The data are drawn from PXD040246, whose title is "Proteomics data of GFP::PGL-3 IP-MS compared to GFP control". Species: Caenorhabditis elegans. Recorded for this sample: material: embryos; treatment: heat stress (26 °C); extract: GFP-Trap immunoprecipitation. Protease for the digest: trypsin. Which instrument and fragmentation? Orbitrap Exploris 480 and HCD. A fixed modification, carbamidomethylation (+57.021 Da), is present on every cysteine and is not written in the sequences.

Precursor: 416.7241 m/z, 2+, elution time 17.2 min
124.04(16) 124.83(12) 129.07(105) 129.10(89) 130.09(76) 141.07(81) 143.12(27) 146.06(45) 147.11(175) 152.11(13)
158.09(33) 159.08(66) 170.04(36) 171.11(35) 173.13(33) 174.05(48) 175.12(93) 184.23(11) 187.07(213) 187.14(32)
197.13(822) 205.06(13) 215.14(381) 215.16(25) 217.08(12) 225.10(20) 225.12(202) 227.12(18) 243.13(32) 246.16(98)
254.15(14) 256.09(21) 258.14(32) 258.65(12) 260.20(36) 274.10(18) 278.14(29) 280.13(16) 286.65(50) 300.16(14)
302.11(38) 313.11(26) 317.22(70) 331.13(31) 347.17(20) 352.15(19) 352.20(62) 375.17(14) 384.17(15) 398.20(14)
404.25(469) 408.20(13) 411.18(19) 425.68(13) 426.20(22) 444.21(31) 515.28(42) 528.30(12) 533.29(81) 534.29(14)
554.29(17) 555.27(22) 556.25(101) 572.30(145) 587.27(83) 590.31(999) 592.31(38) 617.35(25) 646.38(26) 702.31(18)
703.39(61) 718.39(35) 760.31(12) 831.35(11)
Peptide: ELGESGLK
Probability: 99%
Alternative assignments: none
Elemental formula: C35H61N9O14; Precursor mass error: -0.2 ppm; Bonds covered: 7 of 7; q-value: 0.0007; Protein's organism: Caenorhabditis elegans; Measured neutral mass: 831.434 Da
Ions assigned:
590.31  y(6)
404.25  y(4)
215.14  a(2)
187.07  internal-GE
225.12  b(2)-18
147.11  y(1)
572.30  y(6)-18
129.10  y(1)-18
533.29  y(5)
130.09  y(1)-17
317.22  y(3)
159.08  internal-GE-28
352.20  y(7)^2+
703.39  y(7)
286.65  y(6)-18^2+
515.28  y(5)-18
260.20  y(2)
171.11  internal-LG
243.13  b(2)
258.14  y(5)-18^2+
143.12  internal-LG-28
256.09  internal-GES-18
411.18  b(4)-18
274.10  internal-GES
300.16  b(3)
408.20  p-17^2+
217.08  internal-ES